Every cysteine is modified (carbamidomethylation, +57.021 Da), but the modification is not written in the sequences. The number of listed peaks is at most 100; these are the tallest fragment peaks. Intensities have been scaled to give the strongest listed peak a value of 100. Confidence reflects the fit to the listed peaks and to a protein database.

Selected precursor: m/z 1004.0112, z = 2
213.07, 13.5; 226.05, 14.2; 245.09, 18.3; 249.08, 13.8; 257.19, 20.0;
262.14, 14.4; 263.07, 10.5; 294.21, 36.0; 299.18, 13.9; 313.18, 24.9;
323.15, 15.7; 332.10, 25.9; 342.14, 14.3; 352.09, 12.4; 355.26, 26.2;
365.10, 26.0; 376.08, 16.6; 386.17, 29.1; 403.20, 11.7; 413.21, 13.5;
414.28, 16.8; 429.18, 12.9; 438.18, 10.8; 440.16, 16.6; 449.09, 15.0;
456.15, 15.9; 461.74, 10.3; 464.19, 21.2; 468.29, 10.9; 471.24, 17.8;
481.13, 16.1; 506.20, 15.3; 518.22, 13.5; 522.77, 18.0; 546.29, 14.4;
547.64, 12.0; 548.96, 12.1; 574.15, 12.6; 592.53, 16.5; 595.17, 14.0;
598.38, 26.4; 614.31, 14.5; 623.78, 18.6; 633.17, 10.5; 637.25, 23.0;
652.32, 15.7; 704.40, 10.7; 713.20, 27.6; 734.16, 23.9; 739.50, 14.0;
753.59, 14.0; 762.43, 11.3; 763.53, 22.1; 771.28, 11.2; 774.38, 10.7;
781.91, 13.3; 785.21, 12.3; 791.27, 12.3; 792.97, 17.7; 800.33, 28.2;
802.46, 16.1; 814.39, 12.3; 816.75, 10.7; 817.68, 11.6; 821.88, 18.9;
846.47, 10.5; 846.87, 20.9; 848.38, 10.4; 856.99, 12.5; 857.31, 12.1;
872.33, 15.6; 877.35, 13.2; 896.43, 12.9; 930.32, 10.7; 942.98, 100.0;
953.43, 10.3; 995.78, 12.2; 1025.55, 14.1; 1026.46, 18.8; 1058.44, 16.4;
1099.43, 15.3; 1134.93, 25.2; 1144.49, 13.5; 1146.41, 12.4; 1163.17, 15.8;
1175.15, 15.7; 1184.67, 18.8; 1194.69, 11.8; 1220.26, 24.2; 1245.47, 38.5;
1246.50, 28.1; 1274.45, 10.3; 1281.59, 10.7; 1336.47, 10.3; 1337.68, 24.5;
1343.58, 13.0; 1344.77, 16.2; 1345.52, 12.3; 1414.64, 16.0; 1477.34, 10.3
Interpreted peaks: y2 at 294.21; y3 at 365.10; y7 at 762.43; y8 at 877.35; y10^2 at 518.22; b3 at 414.28; b7 at 800.33; b12 at 1245.47; b13 at 1344.77; b10-NH3 at 1026.46; a2 at 257.19; a3 at 386.17; b12 13C at 1246.50
Possible identities:
#1 RQELGTDATASDVANLAFK	0.99
Mods: none
Molecular formula: C85H139N25O31
Calculated monoisotopic mass: 2006.0069 Da
Bonds covered: 8 of 18
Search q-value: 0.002
Source protein: Transaldolase (tal, Q119R0)
Protein positions: 61-79

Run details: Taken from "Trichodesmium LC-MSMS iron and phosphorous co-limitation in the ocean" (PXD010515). Species sampled: Trichodesmium erythraeum IMS101. Sample details: strain: IMS101. Peptides were generated by digestion with trypsin. Tandem mass spectra were obtained on Orbitrap Fusion. MS2 resolution: low (0.5 m/z tolerance).